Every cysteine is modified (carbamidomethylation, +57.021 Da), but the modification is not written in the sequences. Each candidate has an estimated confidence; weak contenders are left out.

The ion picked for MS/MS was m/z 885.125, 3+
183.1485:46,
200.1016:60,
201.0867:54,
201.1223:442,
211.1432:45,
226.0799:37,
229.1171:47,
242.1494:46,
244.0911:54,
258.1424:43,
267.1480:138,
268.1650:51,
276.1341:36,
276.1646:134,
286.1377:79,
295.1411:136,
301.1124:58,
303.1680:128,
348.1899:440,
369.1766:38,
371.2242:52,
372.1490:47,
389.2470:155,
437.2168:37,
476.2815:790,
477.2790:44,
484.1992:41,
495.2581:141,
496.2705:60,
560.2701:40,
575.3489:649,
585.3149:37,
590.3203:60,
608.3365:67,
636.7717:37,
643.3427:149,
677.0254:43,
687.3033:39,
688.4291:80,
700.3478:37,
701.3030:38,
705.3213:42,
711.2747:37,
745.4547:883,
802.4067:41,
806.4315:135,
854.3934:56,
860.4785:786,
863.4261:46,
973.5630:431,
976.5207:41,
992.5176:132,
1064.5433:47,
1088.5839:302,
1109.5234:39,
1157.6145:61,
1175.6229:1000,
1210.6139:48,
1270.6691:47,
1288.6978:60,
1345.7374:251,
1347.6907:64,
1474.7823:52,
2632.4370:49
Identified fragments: 276.16 y2 +TR; 389.25 y3 +L; 476.28 y4 +S; 575.35 y5 +V; 688.43 y6 +L; 745.45 y7 +G; 860.48 y8 +D; 973.56 y9 +L; 1088.58 y10 +D; 1175.62 y11 +S; 1288.70 y12 +I; 1345.74 y13 +G; 1474.78 y14 +E; 201.12 b2 +SL; 348.19 b3 +F; 495.26 b4 +F; 608.34 b5 +L; 1157.61 y11-H2O; 863.43 b8-H2O; 976.52 b9-H2O; 226.08 internal NE-H2O; 229.12 internal DL; 242.15 internal GLA; 244.09 internal NE; 258.14 internal GIS; 267.15 internal FF-CO; 286.14 internal DGL; 295.14 internal FF; 301.11 internal NEG; 372.15 internal ANEG
ID: SLFFLTDGLANEGISDLDGLVSLTR - very strong
Calculated mass: 2652.3647 Da | Explained intensity: 80% | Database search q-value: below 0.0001 | Measured neutral mass: 2652.353 Da | Stretches of unproven order: S1-L2, T6-N11, T24-R25

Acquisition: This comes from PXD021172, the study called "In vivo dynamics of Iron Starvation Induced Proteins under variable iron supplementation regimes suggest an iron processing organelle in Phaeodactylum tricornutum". Biological source: Phaeodactylum tricornutum. Conditions of this sample: material: cells. Peptides were generated by digestion with trypsin. The data come from Q Exactive Plus.